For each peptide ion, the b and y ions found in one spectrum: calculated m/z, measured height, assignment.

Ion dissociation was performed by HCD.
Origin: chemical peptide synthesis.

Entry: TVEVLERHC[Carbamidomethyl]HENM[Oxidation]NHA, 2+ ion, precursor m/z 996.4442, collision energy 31
(201.123, 448) [b2]
(227.114, 999) [y2]
(330.166, 488) [b3]
(602.235, 517) [y5]
(695.830, 452) [b11(2+)]
(827.462, 608) [b7]
(883.391, 662) [b14(2+)]
(951.920, 686) [b15(2+)]
(1124.552, 390) [b9]
(1261.611, 406) [b10]
(1390.653, 642) [b11]

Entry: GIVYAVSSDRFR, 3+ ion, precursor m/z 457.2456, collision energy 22
(171.113, 147) [b2]
(175.119, 4) [y1]
(239.648, 5) [y3(2+)]
(270.181, 66) [b3]
(322.187, 1) [y2]
(340.677, 4) [y5(2+)]
(384.193, 17) [y6(2+)]
(433.245, 7) [b4]
(433.728, 62) [y7(2+)]
(469.246, 298) [y8(2+)]
(478.288, 15) [y3]
(504.282, 5) [b5]
(550.778, 790) [y9(2+)]
(600.312, 999) [y10(2+)]
(603.350, 1) [b6]
(656.854, 1) [y11(2+)]
(767.379, 2) [y6]

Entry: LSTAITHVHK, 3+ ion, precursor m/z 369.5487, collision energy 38
(147.113, 368) [y1]
(201.123, 126) [b2]
(284.172, 999) [y2]
(302.171, 142) [b3]
(311.177, 94) [y5(2+)]
(367.719, 51) [y6(2+)]
(383.240, 353) [y3]
(403.238, 52) [y7(2+)]
(520.299, 227) [y4]
(621.347, 561) [y5]
(734.431, 207) [y6]
(805.468, 166) [y7]

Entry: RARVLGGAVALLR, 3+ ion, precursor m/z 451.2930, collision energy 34
(175.119, 857) [y1]
(192.627, 194) [b3(2+)]
(201.147, 7) [y3(2+)]
(236.666, 12) [y4(2+)]
(242.161, 37) [b4(2+)]
(286.200, 41) [y5(2+)]
(288.203, 110) [y2]
(298.703, 26) [b5(2+)]
(327.214, 32) [b6(2+)]
(355.725, 36) [b7(2+)]
(391.243, 95) [b8(2+)]
(401.287, 197) [y3]
(440.777, 304) [b9(2+)]
(472.324, 629) [y4]
(476.296, 999) [b10(2+)]
(484.816, 13) [y10(2+)]
(532.838, 672) [b11(2+)]
(562.867, 13) [y11(2+)]
(571.393, 173) [y5]
(589.380, 145) [b12(2+)]
(598.385, 135) [y12(2+)]
(642.430, 46) [y6]
(699.451, 63) [y7]
(756.473, 166) [y8]
(781.479, 5) [b8]
(869.557, 48) [y9]
(880.548, 9) [b9]
(951.585, 29) [b10]
(968.625, 26) [y10]
(1064.669, 17) [b11]

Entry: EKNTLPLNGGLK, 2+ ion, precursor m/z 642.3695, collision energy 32
(147.113, 77) [y1]
(258.145, 63) [b2]
(317.218, 11) [y3]
(372.188, 102) [b3]
(374.240, 60) [y4]
(473.235, 34) [b4]
(488.283, 80) [y5]
(569.317, 36) [b11(2+)]
(577.848, 47) [y11(2+)]
(586.320, 106) [b5]
(601.367, 15) [y6]
(698.420, 999) [y7]
(811.504, 165) [y8]
(912.551, 174) [y9]
(1026.594, 281) [y10]

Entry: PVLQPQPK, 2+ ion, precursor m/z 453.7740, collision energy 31
(147.113, 258) [y1]
(197.128, 702) [b2]
(235.142, 32) [y4(2+)]
(244.166, 625) [y2]
(310.213, 162) [b3]
(372.224, 33) [y3]
(438.271, 145) [b4]
(469.277, 838) [y4]
(535.324, 34) [b5]
(597.336, 108) [y5]
(663.382, 60) [b6]
(710.420, 999) [y6]
(809.488, 295) [y7]

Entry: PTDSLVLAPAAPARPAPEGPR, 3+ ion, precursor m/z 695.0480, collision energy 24
(175.119, 27) [y1]
(199.108, 174) [b2]
(272.172, 34) [y2]
(314.135, 289) [b3]
(329.193, 101) [y3]
(401.167, 187) [b4]
(514.251, 334) [b5]
(524.288, 23) [y10(2+)]
(559.807, 23) [y11(2+)]
(613.319, 384) [b6]
(643.852, 681) [y13(2+)]
(679.370, 738) [y14(2+)]
(680.883, 79) [b14(2+)]
(723.378, 29) [y7]
(726.403, 167) [b7]
(735.912, 999) [y15(2+)]
(785.447, 651) [y16(2+)]
(797.440, 119) [b8]
(841.989, 130) [y17(2+)]
(885.505, 82) [y18(2+)]
(943.018, 158) [y19(2+)]
(993.542, 77) [y20(2+)]

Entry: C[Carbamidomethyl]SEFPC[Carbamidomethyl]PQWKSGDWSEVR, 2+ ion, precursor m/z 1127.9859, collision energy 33
(175.119, 291) [y1]
(248.070, 338) [b2]
(274.187, 339) [y2]
(377.113, 999) [b3]
(524.181, 168) [b4]
(676.341, 660) [y5]
(737.857, 258) [y12(2+)]
(781.264, 62) [b6]
(848.390, 156) [y7]
(866.399, 293) [y14(2+)]
(935.422, 501) [y8]
(1063.517, 316) [y9]
(1249.596, 98) [y10]
(1474.707, 199) [y12]

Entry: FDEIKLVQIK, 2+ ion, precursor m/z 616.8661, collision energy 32
(147.113, 912) [y1]
(260.197, 375) [y2]
(263.103, 922) [b2]
(364.755, 98) [y6(2+)]
(388.255, 217) [y3]
(392.145, 999) [b3]
(421.297, 117) [y7(2+)]
(485.818, 240) [y8(2+)]
(487.271, 33) [b8(2+)]
(487.324, 313) [y4]
(505.229, 191) [b4]
(543.332, 800) [y9(2+)]
(600.408, 590) [y5]
(728.503, 974) [y6]
(746.408, 210) [b6]
(841.587, 426) [y7]
(845.477, 257) [b7]
(970.630, 207) [y8]
(973.535, 280) [b8]
(1085.656, 118) [y9]

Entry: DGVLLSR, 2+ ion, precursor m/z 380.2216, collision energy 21
(173.056, 78) [b2]
(175.119, 20) [y1]
(244.663, 45) [y4(2+)]
(262.151, 115) [y2]
(272.124, 297) [b3]
(294.197, 43) [y5(2+)]
(322.708, 2) [y6(2+)]
(375.235, 385) [y3]
(385.208, 40) [b4]
(488.319, 999) [y4]
(498.292, 7) [b5]
(587.388, 56) [y5]
(644.409, 9) [y6]

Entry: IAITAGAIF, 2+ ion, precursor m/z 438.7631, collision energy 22
(166.086, 999) [y1]
(185.128, 85) [b2]
(527.319, 137) [b6]
(598.356, 14) [b7]
(692.398, 260) [y7]
(711.440, 746) [b8]

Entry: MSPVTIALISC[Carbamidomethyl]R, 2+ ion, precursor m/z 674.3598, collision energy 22
(175.119, 9) [y1]
(219.080, 60) [b2]
(316.133, 7) [b3]
(335.150, 57) [y2]
(415.201, 58) [b4]
(422.182, 161) [y3]
(516.249, 42) [b5]
(535.266, 148) [y4]
(565.324, 999) [y10(2+)]
(608.840, 57) [y11(2+)]
(629.333, 63) [b6]
(648.350, 135) [y5]
(700.370, 55) [b7]
(719.387, 246) [y6]
(813.454, 42) [b8]
(832.471, 103) [y7]
(926.538, 55) [b9]
(933.519, 199) [y8]
(1013.570, 20) [b10]
(1032.587, 29) [y9]
(1129.640, 102) [y10]
(1216.672, 18) [y11]